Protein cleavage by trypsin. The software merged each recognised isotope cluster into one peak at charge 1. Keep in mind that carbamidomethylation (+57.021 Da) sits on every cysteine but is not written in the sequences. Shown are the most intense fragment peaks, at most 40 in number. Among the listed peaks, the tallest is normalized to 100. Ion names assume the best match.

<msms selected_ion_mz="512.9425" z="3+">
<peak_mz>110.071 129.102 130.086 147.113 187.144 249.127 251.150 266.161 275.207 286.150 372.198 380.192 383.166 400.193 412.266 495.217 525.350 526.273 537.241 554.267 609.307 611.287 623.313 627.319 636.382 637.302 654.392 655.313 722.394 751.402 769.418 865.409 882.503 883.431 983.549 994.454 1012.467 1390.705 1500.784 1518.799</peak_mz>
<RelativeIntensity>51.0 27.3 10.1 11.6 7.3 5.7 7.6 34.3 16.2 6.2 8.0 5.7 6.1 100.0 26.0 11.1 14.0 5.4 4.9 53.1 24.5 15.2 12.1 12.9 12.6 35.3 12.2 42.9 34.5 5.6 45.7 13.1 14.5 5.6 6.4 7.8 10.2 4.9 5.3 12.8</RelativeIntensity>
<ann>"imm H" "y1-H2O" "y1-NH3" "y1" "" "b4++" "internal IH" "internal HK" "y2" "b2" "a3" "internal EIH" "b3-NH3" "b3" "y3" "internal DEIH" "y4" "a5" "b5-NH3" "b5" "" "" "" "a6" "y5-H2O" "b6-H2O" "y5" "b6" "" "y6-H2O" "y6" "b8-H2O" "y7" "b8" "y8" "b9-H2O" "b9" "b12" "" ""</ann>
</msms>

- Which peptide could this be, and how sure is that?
  RENPGTLDEIHKK (99%)

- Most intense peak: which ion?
  Peak m/z 400.193 -> b3: the first 3 residues (REN), charge 1+.

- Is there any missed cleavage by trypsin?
  It contains 2, located after R1 and K12.